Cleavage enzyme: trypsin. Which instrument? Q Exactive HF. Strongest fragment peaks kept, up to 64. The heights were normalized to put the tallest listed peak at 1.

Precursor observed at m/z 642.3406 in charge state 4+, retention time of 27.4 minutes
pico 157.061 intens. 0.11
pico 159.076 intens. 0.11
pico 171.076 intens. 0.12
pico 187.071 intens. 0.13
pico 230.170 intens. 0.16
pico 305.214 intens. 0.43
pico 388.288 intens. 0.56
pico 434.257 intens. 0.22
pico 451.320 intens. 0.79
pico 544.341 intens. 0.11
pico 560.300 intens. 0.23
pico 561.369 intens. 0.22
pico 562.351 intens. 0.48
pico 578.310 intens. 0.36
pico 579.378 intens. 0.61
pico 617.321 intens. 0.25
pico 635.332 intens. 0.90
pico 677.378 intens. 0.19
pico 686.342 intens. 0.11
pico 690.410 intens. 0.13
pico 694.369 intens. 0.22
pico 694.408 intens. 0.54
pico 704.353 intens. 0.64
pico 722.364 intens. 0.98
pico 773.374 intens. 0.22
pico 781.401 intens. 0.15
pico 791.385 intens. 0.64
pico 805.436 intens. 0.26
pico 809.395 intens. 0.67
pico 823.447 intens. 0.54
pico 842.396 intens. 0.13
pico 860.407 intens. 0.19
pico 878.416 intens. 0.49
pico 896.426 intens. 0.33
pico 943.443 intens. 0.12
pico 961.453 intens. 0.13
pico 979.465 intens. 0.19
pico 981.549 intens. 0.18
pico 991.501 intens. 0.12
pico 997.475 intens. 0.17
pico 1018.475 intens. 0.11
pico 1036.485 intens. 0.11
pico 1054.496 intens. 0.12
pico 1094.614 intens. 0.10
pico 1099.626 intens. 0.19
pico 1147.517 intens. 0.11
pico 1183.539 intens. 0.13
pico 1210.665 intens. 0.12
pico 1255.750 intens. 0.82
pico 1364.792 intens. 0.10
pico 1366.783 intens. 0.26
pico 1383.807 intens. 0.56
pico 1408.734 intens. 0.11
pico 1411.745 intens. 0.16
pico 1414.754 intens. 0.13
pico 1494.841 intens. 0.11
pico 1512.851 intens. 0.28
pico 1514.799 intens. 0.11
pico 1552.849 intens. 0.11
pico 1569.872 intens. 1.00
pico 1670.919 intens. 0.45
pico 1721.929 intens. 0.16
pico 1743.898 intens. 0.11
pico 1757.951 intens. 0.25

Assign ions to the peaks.
y1 at 451.320, y2 at 579.378, y3 at 694.408, y4 at 823.447, y5 at 1255.750, y6 at 1383.807, y7 at 1512.851, y8 at 1569.872, y9 at 1670.919, y10 at 1757.951, b1 at 434.257, b3 at 578.310, b4 at 635.332, b5 at 722.364, b6 at 809.395, b7 at 896.426, b8 at 997.475, b9 at 1054.496, b10 at 1183.539, b12 at 1743.898, y2-18 at 561.369, y2-17 at 562.351, y3-17 at 677.378, y4-18 at 805.436, y6-17 at 1366.783, y7-18 at 1494.841, y8-17 at 1552.849, b3-18 at 560.300, b4-18 at 617.321, b5-18 at 704.353, b6-18 at 791.385, b7-18 at 878.416, b8-18 at 979.465, b9-18 at 1036.485, a5 at 694.369, a6 at 781.401, internal-TG at 159.076, internal-GE at 187.071, internal-EQK(+304.21) at 690.410, tag ion at 305.214

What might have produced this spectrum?
(+304.21)-EGSGSSSTGEQK(+304.21)EDQK(+304.21)
P(correct): 99%